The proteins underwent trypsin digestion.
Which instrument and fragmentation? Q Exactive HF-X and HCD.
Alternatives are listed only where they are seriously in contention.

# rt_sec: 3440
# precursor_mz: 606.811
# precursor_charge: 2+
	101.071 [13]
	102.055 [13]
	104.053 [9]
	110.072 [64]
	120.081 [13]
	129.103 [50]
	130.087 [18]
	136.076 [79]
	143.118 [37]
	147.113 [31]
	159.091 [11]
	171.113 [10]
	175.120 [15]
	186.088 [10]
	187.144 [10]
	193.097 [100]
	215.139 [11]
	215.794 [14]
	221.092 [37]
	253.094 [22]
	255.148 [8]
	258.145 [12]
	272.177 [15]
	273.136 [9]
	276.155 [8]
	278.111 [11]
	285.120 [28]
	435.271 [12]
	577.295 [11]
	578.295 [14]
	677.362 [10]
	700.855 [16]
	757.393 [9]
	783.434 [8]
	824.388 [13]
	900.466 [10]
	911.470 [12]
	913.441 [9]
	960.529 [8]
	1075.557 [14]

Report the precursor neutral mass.
Multiplying (m/z − 1.00728) by 2 gives a neutral mass of 1211.607 Da.

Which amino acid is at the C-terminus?
Lysine, written K.

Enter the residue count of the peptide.
A total of 10 residues.

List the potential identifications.
* HDEVLTELEK, very high, 99%

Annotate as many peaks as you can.
y1 (147.11) | y2 (276.16) | y8 (960.53) | y9 (1075.56) | b2 (253.09) | b7 (824.39) | y1-H2O (129.10) | y1-NH3 (130.09) | y2-H2O (258.15) | immonium E (102.06) | immonium H (110.07)